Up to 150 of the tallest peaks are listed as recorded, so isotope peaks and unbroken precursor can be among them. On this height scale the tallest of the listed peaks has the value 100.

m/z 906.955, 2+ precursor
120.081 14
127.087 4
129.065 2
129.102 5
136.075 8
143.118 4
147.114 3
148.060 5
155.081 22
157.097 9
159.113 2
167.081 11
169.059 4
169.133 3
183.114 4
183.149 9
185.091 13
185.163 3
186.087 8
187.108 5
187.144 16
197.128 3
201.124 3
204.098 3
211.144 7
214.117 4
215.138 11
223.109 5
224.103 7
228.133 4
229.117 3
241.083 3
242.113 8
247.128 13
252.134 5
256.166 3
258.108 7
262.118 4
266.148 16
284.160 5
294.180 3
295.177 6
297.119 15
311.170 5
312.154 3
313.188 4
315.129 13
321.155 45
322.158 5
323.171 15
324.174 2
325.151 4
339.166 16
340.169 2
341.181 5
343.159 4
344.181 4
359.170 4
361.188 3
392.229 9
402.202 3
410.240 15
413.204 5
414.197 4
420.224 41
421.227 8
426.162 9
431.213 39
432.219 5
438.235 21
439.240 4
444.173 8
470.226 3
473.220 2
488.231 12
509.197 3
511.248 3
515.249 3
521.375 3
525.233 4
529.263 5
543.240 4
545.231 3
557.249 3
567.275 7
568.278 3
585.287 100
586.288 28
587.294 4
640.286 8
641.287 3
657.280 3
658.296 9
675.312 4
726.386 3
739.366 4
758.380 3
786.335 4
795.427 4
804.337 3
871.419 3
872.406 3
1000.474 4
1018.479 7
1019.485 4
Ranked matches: {"TIEGQEVNFPLPGPSVE": "very high"}
Mods: none; Molecular formula: C81H125N19O28; Matched intensity: 55%; Measured neutral mass: 1811.895 Da; Peptide ends: one end was not made by the enzyme; Order taken from the database: T1-I2, G4-Q5, V7-N8, P10-L11, P14-S15
Fragment matches:
mz,ion
585.287,y6
431.213,y4
586.288,y6 13C
438.235,int(PGPSV)
266.148,int(PSV-H2O)
187.144,a2
339.166,int(PGPS)
297.119,int(EGQ-H2O)
120.081,F immonium
247.128,y2
315.129,int(EGQ)
488.231,y5
215.138,b2
658.296,b6
444.173,int(EGQE)
242.113,int(GPS)
640.286,b6-H2O
224.103,int(GPS-H2O)
567.275,y6-H2O
1018.479,b9
148.060,y1
284.160,int(PSV)
341.181,int(GPSV)
413.204,y4-H2O
529.263,b5
432.219,y4 13C
252.134,int(PGP)
414.197,int(GQEV)
344.181,b3
1019.485,b9 13C
359.170,int(NFP)
795.427,y8
1000.474,b9-H2O
739.366,b7-H2O
325.151,int(EVN-H2O)
343.159,int(EVN)
439.240,int(PGPSV) 13C
587.294,y6 13C2
197.128,b2-H2O
511.248,b5-H2O
871.419,b8
361.188,int(VNF)
568.278,y6-H2O 13C
641.287,b6-H2O 13C
229.117,y2-H2O
470.226,y5-H2O
340.169,int(PGPS) 13C

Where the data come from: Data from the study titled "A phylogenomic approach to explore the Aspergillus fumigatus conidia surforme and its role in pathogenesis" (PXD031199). Recorded for this sample: material: conidial surface peptides (trypsin shaving); medium: potato dextrose agar. Digestion enzyme: trypsin. MS instrument: Q Exactive HF.